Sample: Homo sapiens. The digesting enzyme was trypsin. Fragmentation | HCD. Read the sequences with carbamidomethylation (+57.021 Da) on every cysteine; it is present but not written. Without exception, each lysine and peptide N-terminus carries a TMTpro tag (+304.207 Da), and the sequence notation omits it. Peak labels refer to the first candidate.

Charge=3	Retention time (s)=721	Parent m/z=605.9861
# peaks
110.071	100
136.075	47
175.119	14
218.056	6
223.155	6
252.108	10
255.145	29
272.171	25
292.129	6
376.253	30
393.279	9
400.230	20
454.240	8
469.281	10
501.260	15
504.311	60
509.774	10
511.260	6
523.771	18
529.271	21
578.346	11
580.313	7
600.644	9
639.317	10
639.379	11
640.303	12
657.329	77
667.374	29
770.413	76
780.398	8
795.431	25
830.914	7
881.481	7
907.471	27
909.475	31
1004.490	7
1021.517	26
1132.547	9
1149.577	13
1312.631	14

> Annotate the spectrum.
  110.071 H immonium
  136.075 Y immonium
  175.119 y1
  252.108 int NH
  255.145 y2-NH3
  272.171 y2
  292.129 int QY
  376.253 b1
  400.230 y3
  454.240 y7 2+
  504.311 b2
  511.260 y8 2+
  523.771 b6 2+
  529.271 y4
  580.313 b7 2+
  639.317 y5-H2O
  639.379 a3
  640.303 y5-NH3
  657.329 y5
  667.374 b3
  770.413 y6
  795.431 b4
  881.481 a5
  907.471 y7
  909.475 b5
  1004.490 y8-NH3
  1021.517 y8
  1132.547 y9-NH3
  1149.577 y9
  1312.631 y10

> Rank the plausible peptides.
AQYQNHLQEQPR (0.99)